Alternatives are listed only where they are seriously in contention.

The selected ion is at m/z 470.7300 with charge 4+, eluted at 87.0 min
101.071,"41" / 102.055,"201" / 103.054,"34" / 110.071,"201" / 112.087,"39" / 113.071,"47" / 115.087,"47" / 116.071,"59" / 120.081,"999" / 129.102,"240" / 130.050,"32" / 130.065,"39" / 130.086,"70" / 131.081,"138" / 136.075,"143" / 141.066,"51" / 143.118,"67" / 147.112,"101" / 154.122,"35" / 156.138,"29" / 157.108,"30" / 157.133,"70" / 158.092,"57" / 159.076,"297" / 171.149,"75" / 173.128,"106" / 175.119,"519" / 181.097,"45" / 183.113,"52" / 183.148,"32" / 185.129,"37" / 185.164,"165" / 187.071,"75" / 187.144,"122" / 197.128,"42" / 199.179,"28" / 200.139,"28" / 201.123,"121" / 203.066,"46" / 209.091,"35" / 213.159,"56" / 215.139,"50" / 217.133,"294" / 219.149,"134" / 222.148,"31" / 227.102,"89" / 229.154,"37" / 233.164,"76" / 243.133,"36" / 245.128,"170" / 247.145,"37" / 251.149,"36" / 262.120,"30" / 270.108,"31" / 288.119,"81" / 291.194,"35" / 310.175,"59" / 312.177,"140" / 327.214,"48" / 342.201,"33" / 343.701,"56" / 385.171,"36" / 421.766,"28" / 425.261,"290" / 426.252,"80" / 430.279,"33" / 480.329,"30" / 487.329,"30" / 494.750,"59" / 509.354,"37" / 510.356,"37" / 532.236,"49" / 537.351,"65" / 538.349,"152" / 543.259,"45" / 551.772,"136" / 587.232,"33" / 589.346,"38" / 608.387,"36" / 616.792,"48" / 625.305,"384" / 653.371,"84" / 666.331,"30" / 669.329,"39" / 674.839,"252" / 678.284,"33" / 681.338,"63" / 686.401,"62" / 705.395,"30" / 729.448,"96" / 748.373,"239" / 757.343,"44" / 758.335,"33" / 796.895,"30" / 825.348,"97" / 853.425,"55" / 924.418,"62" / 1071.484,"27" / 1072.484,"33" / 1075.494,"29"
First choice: TGEPFVFNYREDLHR
ID confidence: 0.90
Mods: none; Calculated monoisotopic mass: 1878.9013 Da; Intensity explained: 60%; Bonds covered: 11 of 14; Protein: Cotranscriptional regulator ARB2A (ARB2A, Q8WUF8); Protein's organism: Homo sapiens; Order taken from the database: T1-G2, Y9-R10, E11-D12
Peak annotations:
- 175.12: y(1)
- 312.18: y(2)
- 425.26: y(3)
- 669.33: y(5)
- 494.75: y(7)++
- 551.77: y(8)++
- 625.31: y(9)++
- 674.84: y(10)++
- 748.37: y(11)++
- 796.90: y(12)++
- 159.08: b(2)
- 288.12: b(3)
- 385.17: b(4)
- 532.24: b(5)
- 157.11: y(1)-H2O
- 158.09: y(1)-NH3
- 543.26: y(8)-NH3++
- 616.79: y(9)-NH3++
- 666.33: y(10)-NH3++
- 141.07: b(2)-H2O
- 270.11: b(3)-H2O
- 131.08: a(2)
- 187.07: int GE
- 209.09: int EP-H2O
- 217.13: int PF-CO
- 219.15: int FV-CO
- 227.10: int EP
- 245.13: int PF
- 247.15: int FV
- 251.15: int LH
- 262.12: int FN
- 102.06: immonium E
- 110.07: immonium H
- 112.09: immonium R-NH3
- 120.08: immonium F
- 136.08: immonium Y

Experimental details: The material is from Homo sapiens. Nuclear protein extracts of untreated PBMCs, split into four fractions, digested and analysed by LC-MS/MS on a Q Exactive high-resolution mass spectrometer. Experimental condition: material: peripheral blood mononuclear cells; treatment: untreated control; extract: nuclear proteins; method: Q Exactive LC-MS/MS. Enzyme: trypsin. Tandem mass spectra were obtained by HCD.